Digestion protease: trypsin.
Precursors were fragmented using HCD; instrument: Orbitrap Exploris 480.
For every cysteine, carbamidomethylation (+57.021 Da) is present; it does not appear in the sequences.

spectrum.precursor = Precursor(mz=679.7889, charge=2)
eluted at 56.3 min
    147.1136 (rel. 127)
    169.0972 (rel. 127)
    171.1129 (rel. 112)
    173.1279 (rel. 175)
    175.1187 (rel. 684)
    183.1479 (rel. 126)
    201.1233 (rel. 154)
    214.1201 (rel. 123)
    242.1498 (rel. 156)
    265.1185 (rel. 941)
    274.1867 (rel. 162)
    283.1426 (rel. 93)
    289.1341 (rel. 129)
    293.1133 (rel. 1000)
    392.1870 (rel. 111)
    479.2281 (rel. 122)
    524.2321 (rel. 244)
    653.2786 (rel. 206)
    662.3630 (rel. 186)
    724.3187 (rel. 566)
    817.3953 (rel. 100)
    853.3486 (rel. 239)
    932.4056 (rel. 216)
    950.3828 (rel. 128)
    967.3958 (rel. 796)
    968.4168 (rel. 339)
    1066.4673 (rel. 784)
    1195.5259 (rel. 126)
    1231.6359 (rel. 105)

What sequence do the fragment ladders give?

Precursor (2+) at m/z 679.7889: neutral mass 1357.563 Da.

y series, read from the C-terminus, starting from water plus a proton (19.018):
y1 175.1187: +156.1009 = R
y ion 524.2321: +349.1134 = a gap of unknown composition
y ion 653.2786: +129.0465 = E
y ion 724.3187: +71.0401 = A
y ion 853.3486: +129.0299 = E
y ion 967.3958: +114.0472 = N
y ion 1066.4673: +99.0715 = V
y ion 1195.5259: +129.0586 = E
Gap from the last y ion to MH+: 163.04 = Y

b series, N-terminal end first, starting from the mass of a proton (1.007):
b2 293.1133: +292.1060 = tentatively E + Y, order unknown
b3 392.1870: +99.0737 = V

The steps fix YEVNEAE[349.1134 Da]R, where a mass stands for residues that they leave open.

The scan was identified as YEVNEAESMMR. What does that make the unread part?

349.1134 Da is SMM, whose residues add up to 349.113.
Peptide mass: 1357.564 Da (calculated).

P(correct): 99%
Assignments:
| m/z | ion |
|---|---|
| 175.1187 | y1+ |
| 214.1201 | internal VN |
| 265.1185 | a2+ |
| 289.1341 | y2-NH3+ |
| 293.1133 | b2+ |
| 392.1870 | b3+ |
| 524.2321 | y4+ |
| 653.2786 | y5+ |
| 724.3187 | y6+ |
| 853.3486 | y7+ |
| 950.3828 | y8-NH3+ |
| 967.3958 | y8+ |
| 1066.4673 | y9+ |
| 1195.5259 | y10+ |